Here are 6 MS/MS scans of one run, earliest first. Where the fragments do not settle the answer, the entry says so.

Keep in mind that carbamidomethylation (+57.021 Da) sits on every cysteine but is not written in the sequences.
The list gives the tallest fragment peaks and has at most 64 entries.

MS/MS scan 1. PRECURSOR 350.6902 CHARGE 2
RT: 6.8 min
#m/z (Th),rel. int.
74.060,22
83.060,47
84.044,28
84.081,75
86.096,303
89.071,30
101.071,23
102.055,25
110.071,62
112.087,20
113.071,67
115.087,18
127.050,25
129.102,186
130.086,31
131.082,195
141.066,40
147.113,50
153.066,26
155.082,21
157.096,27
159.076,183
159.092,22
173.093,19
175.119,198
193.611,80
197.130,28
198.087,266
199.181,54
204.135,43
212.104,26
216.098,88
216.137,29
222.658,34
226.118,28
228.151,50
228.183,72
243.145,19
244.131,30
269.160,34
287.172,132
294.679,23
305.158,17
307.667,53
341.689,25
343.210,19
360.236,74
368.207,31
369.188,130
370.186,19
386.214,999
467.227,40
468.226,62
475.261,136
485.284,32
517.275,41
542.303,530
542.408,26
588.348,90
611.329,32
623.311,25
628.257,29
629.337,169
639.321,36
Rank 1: ASGVPNR (fairly confident, 85%)
Intensity explained: 61%
Marked peaks: 175.119 [y1 +R]; 386.214 [y3 +PN]; 485.284 [y4 +V]; 243.145 [y4^2]; 542.303 [y5 +G]; 629.337 [y6 +S]; 159.076 [b2 +AS]; 216.098 [b3 +G]; 368.207 [y3-H2O]; 369.188 [y3-NH3]; 611.329 [y6-H2O]; 141.066 [b2-H2O]; 198.087 [b3-H2O]; 131.082 [a2]; 341.689 [prec-H2O^2]; 129.102 [int(GV-CO)]; 157.096 [int(GV)]; 197.130 [int(VP)]; 212.104 [int(PN)]; 226.118 [int(SGV-H2O)]; 244.131 [int(SGV)]; 112.087 [immonium R-NH3]

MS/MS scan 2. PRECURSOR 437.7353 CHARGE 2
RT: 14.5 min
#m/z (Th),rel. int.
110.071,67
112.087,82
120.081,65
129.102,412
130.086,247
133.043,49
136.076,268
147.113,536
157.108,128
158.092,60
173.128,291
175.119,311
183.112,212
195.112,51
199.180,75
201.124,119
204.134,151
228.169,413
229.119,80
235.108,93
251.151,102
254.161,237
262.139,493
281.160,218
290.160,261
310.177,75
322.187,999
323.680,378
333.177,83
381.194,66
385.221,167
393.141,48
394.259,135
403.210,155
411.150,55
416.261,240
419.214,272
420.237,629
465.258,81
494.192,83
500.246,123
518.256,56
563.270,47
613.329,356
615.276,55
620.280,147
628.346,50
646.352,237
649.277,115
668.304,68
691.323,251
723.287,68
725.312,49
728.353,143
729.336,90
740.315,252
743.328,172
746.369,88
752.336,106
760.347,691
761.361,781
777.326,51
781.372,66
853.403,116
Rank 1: no peptide assigned

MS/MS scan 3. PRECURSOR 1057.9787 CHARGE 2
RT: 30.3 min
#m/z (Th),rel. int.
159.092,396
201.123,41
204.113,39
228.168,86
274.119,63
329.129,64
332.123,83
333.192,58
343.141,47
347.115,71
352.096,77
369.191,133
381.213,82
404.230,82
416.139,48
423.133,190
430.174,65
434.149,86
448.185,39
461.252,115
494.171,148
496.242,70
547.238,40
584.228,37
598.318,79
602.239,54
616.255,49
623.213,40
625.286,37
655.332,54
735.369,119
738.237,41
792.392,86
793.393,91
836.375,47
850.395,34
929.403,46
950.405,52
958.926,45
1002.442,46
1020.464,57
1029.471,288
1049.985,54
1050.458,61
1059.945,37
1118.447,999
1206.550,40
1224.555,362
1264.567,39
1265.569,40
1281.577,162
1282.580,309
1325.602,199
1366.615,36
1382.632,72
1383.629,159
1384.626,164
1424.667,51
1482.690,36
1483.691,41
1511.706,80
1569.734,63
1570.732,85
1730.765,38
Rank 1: no reliable match

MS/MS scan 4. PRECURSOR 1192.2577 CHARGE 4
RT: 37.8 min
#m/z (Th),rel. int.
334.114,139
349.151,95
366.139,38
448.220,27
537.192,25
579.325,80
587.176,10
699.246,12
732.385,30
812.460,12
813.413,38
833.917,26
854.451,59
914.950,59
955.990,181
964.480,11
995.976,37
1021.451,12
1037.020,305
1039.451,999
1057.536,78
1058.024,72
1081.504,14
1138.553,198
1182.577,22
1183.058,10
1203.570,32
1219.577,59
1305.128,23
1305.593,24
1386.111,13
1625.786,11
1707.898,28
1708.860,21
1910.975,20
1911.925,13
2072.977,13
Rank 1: unassigned

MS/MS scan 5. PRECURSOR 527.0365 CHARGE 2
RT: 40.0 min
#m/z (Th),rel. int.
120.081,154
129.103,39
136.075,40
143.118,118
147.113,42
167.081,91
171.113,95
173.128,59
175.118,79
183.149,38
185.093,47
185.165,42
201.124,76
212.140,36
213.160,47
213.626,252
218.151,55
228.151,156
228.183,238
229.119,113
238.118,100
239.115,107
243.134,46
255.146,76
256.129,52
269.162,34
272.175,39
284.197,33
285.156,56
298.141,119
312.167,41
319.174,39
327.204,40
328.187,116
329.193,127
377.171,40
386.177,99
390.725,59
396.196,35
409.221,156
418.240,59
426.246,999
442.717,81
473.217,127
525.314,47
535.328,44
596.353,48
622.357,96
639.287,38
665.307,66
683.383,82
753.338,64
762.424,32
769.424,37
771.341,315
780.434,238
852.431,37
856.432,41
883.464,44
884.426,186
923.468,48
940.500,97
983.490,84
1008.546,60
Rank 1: none found
Part of the spectrum fits: THFSPSNIVLDLPSAVPGPR/4 at m/z 526.79, with 175.118 [y1]; 239.115 [b2]; 329.193 [y3]; 426.246 [y4]; 473.217 [b4]; 525.314 [y5]; 596.353 [y6]; 683.383 [y7]; 771.341 [b7]; 780.434 [y8]; 884.426 [b8]; 983.490 [b9]; 1008.546 [y10]

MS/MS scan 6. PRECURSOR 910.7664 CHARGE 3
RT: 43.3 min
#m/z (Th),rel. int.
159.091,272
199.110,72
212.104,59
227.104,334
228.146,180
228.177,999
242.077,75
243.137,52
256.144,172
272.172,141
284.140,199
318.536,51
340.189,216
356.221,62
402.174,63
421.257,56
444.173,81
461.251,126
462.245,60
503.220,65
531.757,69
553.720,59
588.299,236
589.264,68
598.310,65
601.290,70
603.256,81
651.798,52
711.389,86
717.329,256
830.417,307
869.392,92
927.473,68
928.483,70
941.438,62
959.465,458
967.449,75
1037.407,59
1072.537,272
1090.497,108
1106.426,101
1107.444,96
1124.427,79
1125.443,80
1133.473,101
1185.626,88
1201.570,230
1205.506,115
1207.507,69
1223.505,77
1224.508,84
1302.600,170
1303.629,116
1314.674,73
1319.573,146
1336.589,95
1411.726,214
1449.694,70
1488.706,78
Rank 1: NDPNTNKYEGWPELLELEGCVPR (fairly confident, 90%)
Intensity explained: 35%
Protein: FAM3 metabolism regulating signaling molecule D (FAM3D, F7B5J2)
Species: Equus caballus
Marked peaks: 272.172 [y2 +PR]; 588.299 [y5 +GCV]; 717.329 [y6 +E]; 830.417 [y7 +L]; 959.465 [y8 +E]; 1072.537 [y9 +L]; 1185.626 [y10 +L]; 1314.674 [y11 +E]; 1411.726 [y12 +P]; 1133.473 [b10]; 1319.573 [b11 +W]; 941.438 [y8-H2O]; 340.189 [int(PEL)]; 159.091 [immonium W]

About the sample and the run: Organism: Equus caballus. Sample conditions: material: seminal plasma. The enzyme used for digestion was trypsin. How were the spectra acquired? On Q Exactive HF, using HCD.